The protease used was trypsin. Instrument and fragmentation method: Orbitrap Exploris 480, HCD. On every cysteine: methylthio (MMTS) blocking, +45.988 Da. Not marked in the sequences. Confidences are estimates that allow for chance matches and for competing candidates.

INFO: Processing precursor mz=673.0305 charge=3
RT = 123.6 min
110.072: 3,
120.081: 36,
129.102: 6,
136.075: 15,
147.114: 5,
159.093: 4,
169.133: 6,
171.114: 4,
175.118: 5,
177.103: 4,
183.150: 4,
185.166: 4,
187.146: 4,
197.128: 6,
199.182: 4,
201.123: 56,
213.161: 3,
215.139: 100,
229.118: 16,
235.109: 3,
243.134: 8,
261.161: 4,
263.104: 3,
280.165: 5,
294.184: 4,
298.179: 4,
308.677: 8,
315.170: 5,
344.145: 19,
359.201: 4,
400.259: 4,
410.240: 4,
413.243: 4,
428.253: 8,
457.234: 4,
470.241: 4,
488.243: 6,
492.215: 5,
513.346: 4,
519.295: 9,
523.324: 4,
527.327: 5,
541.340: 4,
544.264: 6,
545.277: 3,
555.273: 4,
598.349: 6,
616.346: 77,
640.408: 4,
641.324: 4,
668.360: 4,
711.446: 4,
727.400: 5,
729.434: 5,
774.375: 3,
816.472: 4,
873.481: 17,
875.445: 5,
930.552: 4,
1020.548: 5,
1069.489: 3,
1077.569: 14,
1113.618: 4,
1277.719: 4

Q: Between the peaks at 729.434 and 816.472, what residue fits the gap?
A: The residue mass of serine (S) is 87.032, which matches the gap of 87.038.

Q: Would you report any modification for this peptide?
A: No, nothing to report.

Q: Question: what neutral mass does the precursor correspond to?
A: Take the m/z, subtract 1.00728, multiply what remains by 3, and you get 2016.070 Da.

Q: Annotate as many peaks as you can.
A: 147.114 y1 +K | 294.184 y2 +F | 519.295 y4 +PQ | 616.346 y5 +P | 308.677 y5²⁺ | 729.434 y6 +I | 816.472 y7 +S | 873.481 y8 +G | 1020.548 y9 +F | 1077.569 y10 +G | 229.118 b2 +DI | 344.145 b3 +D | 457.234 b4 +L | 544.264 b5 +S | 641.324 b6 +P | 129.102 y1-H2O | 201.123 a2 | 169.133 internal PV-CO | 197.128 internal PV | 280.165 internal LSP-H2O | 298.179 internal LSP | 470.241 internal PPQF | 120.081 imm(F)

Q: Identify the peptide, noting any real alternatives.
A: DIDLSPVTVGFGSIPPQFK (confident)
Another precursor seems to contribute: LGGSLIVAFEGSPV [z=2] - 171.114 b2 | 215.139 y2 | 315.170 b4 | 428.253 b5 | 541.340 b6 | 640.408 b7 | 711.446 b8